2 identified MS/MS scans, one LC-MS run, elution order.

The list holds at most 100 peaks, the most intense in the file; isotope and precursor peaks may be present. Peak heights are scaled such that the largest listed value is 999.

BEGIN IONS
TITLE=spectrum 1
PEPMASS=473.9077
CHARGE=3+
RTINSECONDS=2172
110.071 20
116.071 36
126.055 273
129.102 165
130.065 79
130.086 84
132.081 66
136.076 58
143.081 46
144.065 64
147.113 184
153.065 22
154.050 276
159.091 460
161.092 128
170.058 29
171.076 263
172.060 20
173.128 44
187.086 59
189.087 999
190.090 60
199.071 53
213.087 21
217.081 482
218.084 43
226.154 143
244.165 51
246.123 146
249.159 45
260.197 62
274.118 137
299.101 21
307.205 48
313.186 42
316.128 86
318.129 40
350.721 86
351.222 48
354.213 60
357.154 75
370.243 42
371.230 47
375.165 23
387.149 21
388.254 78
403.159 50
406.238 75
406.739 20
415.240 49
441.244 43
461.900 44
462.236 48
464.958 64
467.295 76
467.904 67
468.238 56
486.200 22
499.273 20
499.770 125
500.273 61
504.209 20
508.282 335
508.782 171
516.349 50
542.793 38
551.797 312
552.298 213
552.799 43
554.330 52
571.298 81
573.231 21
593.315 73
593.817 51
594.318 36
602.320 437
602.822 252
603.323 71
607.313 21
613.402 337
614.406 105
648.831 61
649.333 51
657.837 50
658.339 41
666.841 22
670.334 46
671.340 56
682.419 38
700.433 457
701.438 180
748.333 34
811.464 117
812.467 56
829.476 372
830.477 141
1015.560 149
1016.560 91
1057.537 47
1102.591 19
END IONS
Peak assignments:
- 147.113: y1 +K
- 260.197: y2 +I
- 388.254: y3 +Q
- 516.349: y4 +K
- 613.402: y5 +P
- 307.205: y5^2+
- 700.433: y6 +S
- 350.721: y6^2+
- 829.476: y7 +E
- 415.240: y7^2+
- 1015.560: y8 +W
- 508.282: y8^2+
- 1102.591: y9 +S
- 551.797: y9^2+
- 602.320: y10^2+ +T
- 666.841: y11^2+ +E
- 217.081: b2 +SE
- 318.129: b3 +T
- 129.102: y1-H2O
- 130.086: y1-NH3
- 370.243: y3-H2O
- 371.230: y3-NH3
- 682.419: y6-H2O
- 811.464: y7-H2O
- 406.238: y7-H2O^2+
- 499.273: y8-H2O^2+
- 499.770: y8-NH3^2+
- 542.793: y9-H2O^2+
- 593.315: y10-H2O^2+
- 657.837: y11-H2O^2+
- 199.071: b2-H2O
- 387.149: b4-H2O
- 573.231: b5-H2O
- 189.087: a2
- 467.904: precursor-H2O^3+
- 226.154: internal PK
- 246.123: internal SW-CO
- 274.118: internal SW
- 313.186: internal SPK
- 316.128: internal WE
- 354.213: internal PKQ
- 357.154: internal TSW-H2O
- 375.165: internal TSW
- 403.159: internal SWE
- 441.244: internal SPKQ
- 467.295: internal PKQI
- 504.209: internal ETSW
- 159.091: Imm-W
- 190.090: a2 13C
- 218.084: b2 13C
- 351.222: y6^2+ 13C
- 406.739: y7-H2O^2+ 13C
- 468.238: precursor-H2O^3+ 13C
- 500.273: y8-NH3^2+ 13C
- 508.782: y8^2+ 13C
- 552.298: y9^2+ 13C
- 552.799: y9^2+ 13C2
- 593.817: y10-H2O^2+ 13C
- 594.318: y10-H2O^2+ 13C2
- 602.822: y10^2+ 13C
- 603.323: y10^2+ 13C2
- 614.406: y5 13C
- 658.339: y11-H2O^2+ 13C
- 701.438: y6 13C
- 812.467: y7-H2O 13C
- 830.477: y7 13C
- 1016.560: y8 13C
Interpretation: SETSWESPKQIK
Confidence: 99%

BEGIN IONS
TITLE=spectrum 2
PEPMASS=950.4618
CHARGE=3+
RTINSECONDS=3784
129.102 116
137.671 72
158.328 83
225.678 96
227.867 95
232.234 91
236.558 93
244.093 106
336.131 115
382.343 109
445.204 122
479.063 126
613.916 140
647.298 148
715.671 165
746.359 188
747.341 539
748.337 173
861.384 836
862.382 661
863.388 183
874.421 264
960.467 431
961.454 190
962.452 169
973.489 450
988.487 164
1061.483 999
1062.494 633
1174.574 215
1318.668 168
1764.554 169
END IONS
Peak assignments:
- 747.341: y7
- 861.384: y8 +N
- 960.467: y9 +V
- 1061.483: y10 +T
- 1174.574: y11 +L
- 445.204: b5
- 746.359: b8 +STL
- 874.421: b9 +Q
- 973.489: b10 +V
- 129.102: y1-H2O
- 244.093: internal NE
- 748.337: y7 13C
- 862.382: y8 13C
- 863.388: y8 13C2
- 1062.494: y10 13C
Interpretation: SGKGDSTLQVSSGLNENLTVNGGGWNEK via the M+1 peak
Confidence: 90%

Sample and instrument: Taxonomy: Homo sapiens. Protease for the digest: trypsin. Note that fragmentation was by HCD.